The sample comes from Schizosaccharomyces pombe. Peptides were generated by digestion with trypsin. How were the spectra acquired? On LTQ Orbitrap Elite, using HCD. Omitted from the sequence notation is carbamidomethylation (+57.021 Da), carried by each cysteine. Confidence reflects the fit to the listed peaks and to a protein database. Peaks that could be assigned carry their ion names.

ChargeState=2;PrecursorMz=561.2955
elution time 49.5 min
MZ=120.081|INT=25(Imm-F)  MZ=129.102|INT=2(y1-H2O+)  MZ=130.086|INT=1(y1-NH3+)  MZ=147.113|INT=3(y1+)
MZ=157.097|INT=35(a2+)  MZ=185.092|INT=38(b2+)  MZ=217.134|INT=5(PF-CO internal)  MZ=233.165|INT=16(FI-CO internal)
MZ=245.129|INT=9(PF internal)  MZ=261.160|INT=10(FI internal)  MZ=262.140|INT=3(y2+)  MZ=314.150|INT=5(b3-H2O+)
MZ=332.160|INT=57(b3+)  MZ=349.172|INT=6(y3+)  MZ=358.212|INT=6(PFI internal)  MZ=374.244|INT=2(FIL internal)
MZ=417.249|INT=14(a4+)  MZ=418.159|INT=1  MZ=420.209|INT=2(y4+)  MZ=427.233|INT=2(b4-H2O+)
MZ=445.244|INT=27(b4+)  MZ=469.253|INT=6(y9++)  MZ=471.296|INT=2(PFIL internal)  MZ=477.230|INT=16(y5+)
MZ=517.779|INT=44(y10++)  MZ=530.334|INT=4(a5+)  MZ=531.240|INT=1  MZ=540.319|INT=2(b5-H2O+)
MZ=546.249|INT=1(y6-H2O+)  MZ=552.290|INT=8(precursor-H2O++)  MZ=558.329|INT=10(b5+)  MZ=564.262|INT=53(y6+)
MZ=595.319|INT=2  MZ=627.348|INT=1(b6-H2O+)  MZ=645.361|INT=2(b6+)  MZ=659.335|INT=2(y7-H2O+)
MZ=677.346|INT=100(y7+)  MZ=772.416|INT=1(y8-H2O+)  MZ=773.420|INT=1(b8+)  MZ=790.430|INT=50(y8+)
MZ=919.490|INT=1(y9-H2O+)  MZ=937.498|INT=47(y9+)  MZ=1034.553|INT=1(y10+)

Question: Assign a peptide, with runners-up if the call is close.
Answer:
* SPFILSGASDK (confidence 0.99)

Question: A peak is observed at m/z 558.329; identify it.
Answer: Ion b5+ is the peak at m/z 558.329: the first 5 residues (SPFIL), charge 1+.